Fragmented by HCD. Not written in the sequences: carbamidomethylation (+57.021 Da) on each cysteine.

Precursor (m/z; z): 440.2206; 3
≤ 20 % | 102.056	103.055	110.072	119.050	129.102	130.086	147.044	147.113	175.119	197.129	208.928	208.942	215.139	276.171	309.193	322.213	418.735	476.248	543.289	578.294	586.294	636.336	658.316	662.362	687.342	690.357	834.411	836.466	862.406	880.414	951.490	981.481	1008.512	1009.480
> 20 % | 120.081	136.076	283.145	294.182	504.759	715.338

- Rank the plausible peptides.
  YFGN(deam)GRVTEFK
Match probability: 99%

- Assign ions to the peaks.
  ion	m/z
imm E	102.056
imm F	120.081
y1-H2O	129.102
y1-NH3	130.086
imm Y	136.076
y1	147.113
y2-H2O	276.171
a2	283.145
y2	294.182
y7 2+	418.735
y8 2+	476.248
y9 2+	504.759
y10 2+	578.294
y7	836.466
y8	951.490
y9	1008.512

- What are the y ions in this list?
  y1, y2, y7, y8, y9 and y10.

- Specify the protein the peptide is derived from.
  Pancreatic alpha-amylase (AMY2A, P04746), residues 262 to 272; the same sequence is also encoded elsewhere (other genes: 4).

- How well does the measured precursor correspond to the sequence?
  m/z calculated: 440.2191. Resulting error: +3.5 ppm.